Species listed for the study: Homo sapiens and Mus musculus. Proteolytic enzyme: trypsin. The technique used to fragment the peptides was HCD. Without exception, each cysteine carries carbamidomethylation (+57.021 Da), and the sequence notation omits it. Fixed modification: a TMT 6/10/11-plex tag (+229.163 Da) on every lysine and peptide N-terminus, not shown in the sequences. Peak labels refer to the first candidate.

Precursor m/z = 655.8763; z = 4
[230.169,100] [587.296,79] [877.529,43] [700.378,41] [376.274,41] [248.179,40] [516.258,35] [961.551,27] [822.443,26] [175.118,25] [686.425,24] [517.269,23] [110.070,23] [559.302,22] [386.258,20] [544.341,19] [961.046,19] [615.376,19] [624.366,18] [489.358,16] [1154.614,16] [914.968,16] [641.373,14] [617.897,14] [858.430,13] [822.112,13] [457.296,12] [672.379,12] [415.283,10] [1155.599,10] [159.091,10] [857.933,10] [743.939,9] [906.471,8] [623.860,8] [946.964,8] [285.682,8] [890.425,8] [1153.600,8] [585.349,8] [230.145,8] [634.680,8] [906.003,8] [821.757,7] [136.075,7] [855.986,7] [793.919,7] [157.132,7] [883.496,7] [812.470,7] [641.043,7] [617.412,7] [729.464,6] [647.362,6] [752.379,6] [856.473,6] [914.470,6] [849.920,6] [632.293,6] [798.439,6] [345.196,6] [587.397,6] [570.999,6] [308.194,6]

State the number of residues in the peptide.
Residue count: 17.

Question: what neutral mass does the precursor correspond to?
2619.476 Da = 4 × (m/z − 1.00728).

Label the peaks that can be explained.
376.274 -> y1 | 489.358 -> y2 | 617.412 -> y3 | 877.529 -> y5 | 617.897 -> y6++ | 686.425 -> y7++ | 743.939 -> y8++ | 812.470 -> y9++ | 855.986 -> y10++ | 961.046 -> y12++ | 641.043 -> y12+++ | 345.196 -> b1 | 516.258 -> b3 | 587.296 -> b4 | 700.378 -> b5 | 559.302 -> a4 | 110.070 -> imm(H) | 136.075 -> imm(Y) | 230.169 -> cleaved tag | 641.373 -> y12+++ iso1 | 961.551 -> y12++ iso1

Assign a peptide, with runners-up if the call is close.
#1 DGNAIPLSHDHKPYQLK - 99%

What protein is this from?
Protein phosphatase 1L (PPM1L, Q5SGD2, Homo sapiens), residues 221 to 237 (not unique: other genes encoding it, 1).

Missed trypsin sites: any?
Missed cleavages: none.